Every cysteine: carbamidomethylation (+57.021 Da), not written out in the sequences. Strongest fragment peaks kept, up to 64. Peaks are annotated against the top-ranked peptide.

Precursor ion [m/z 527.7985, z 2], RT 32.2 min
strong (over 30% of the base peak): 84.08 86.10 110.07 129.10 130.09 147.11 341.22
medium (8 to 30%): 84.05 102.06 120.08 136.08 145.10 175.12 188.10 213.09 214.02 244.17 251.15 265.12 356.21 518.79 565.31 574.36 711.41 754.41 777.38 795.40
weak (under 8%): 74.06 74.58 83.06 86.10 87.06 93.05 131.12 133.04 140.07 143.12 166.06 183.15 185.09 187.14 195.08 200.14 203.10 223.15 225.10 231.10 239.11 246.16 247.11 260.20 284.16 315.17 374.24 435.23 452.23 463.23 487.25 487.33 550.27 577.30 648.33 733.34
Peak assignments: {"y1 +K": 147.11, "y2 +I": 260.20, "y3 +N": 374.24, "y4 +L": 487.33, "y4^2": 244.17, "y5 +S": 574.36, "y6 +H": 711.41, "y6^2": 356.21, "b2 +ET": 231.10, "b7": 795.40, "y1-18": 129.10, "y1-17": 130.09, "b2-18": 213.09, "b4-18": 463.23, "b5-18": 550.27, "b7-18": 777.38, "a1": 102.06, "a2": 203.10, "parent-18^2": 518.79, "int. LH-28": 223.15, "int. HS": 225.10, "int. LH": 251.15, "int. SLN": 315.17, "int. LNI": 341.22, "immonium T": 74.06, "immonium E-18": 84.05, "immonium K-17": 84.08, "immonium L/I": 86.10, "immonium N": 87.06, "immonium H": 110.07}
Best match: ETLHSLNIK (99%)
Formula: C46H79N13O15 | Bonds covered: 7 of 8 | Measured neutral mass: 1053.582 Da | Residues whose order the peaks leave open: E1-T2

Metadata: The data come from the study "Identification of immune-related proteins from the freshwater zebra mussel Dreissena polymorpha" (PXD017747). The sample was prepared from Dreissena polymorpha. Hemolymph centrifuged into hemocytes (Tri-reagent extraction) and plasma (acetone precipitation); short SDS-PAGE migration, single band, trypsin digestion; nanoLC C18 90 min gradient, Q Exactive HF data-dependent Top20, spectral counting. Proteins were subjected to digestion with trypsin. Instrument for these spectra: Q Exactive HF.